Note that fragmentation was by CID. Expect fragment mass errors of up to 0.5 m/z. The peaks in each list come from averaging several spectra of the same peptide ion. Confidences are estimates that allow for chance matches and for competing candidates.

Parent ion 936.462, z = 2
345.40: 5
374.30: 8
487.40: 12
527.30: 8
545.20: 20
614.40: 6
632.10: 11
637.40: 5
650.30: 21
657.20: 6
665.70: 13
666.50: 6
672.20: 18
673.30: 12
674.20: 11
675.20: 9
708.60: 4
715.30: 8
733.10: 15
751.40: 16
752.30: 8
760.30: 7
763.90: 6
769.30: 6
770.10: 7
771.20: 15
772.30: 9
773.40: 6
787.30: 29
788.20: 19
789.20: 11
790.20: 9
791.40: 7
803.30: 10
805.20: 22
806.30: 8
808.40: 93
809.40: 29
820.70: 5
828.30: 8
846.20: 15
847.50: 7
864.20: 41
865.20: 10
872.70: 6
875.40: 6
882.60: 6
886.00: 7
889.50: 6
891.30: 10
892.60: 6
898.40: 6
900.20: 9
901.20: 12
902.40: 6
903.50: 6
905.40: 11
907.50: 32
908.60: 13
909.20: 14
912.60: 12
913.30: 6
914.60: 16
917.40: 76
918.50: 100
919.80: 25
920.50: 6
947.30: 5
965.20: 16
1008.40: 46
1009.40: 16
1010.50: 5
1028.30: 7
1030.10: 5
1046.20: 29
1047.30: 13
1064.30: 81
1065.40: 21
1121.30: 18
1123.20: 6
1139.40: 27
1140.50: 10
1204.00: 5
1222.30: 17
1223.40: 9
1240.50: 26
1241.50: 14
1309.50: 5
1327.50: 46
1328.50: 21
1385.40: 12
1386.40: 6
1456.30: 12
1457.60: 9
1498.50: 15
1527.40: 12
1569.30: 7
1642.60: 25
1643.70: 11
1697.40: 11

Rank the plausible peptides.
* TKDAESTMTVGTYLAQR (0.99)

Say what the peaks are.
b5 (545.20), b6 (632.10), y5 (650.30), b7-H2O (715.30), b7 (733.10), y6 (751.40), y6 13C (752.30), y7 (808.40), y7 13C (809.40), b8-H2O (846.20), b8 (864.20), b8 13C (865.20), y16++ (886.00), y8 (907.50), y8 13C (908.60), b9-H2O (947.30), b9 (965.20), y9 (1008.40), y9 13C (1009.40), b10 (1064.30), b10 13C (1065.40), b11 (1121.30), y10 (1139.40), y10 13C (1140.50), b12 (1222.30), b12 13C (1223.40), y11 (1240.50), y11 13C (1241.50), y12-H2O (1309.50), y12 (1327.50), y12 13C (1328.50), b13 (1385.40), b13 13C (1386.40), b14 (1498.50), y15 (1642.60), y15 13C (1643.70)

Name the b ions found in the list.
b5, b6, b7, b8, b9, b10, b11, b12, b13 and b14.

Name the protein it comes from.
Probable pyruvate decarboxylase Pdc101 (pdc101, Q92345), residues 2 to 18.

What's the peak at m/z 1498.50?
The signal at m/z 1498.50 is annotated b14: the first 14 residues (TKDAESTMTVGTYL), charge 1+.

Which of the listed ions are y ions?
y5, y6, y7, y8, y9, y10, y11, y12, y15 and y16.